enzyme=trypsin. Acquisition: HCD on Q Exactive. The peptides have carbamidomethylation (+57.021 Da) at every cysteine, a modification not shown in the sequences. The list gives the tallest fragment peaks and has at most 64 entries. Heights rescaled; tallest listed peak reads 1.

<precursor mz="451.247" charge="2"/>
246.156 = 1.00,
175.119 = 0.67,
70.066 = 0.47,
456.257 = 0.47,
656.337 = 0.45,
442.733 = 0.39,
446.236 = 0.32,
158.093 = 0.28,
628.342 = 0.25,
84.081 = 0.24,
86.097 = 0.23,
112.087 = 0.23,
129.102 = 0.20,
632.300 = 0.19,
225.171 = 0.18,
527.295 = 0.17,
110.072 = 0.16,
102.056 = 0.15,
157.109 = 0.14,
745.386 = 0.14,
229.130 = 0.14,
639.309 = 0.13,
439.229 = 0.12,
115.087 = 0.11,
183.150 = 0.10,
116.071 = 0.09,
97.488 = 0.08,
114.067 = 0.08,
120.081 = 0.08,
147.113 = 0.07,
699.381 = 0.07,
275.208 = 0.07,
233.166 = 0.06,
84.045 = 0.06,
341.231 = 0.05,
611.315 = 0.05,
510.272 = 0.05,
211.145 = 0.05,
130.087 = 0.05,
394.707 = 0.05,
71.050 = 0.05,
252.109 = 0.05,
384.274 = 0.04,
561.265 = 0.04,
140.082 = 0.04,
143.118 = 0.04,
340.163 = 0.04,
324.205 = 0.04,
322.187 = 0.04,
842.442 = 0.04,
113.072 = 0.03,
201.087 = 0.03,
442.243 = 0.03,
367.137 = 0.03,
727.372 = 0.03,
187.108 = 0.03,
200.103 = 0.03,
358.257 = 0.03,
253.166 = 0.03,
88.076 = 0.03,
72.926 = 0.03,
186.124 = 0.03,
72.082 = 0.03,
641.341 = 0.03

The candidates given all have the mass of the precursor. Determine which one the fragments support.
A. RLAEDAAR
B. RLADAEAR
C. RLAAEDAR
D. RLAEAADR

B. Matched ions (b and y): 8 for A, 11 for B, 8 for C and 6 for D.

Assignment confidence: very strong
What each peak is: 84.045 -> imm. E-H2O, 86.097 -> imm. L/I, 102.056 -> imm. E, 112.087 -> imm. R-NH3, 157.109 -> y1-H2O, 158.093 -> y1-NH3, 175.119 -> y1, 201.087 -> int. AE, 229.130 -> y2-NH3, 246.156 -> y2, 253.166 -> b2-NH3, 324.205 -> b3-NH3, 341.231 -> b3, 439.229 -> b4-NH3, 442.243 -> parent-H2O²⁺, 442.733 -> parent-NH3²⁺, 446.236 -> y4, 456.257 -> b4, 510.272 -> b5-NH3, 527.295 -> b5, 561.265 -> y5, 628.342 -> a6, 632.300 -> y6, 639.309 -> b6-NH3, 656.337 -> b6, 699.381 -> a7, 727.372 -> b7, 745.386 -> y7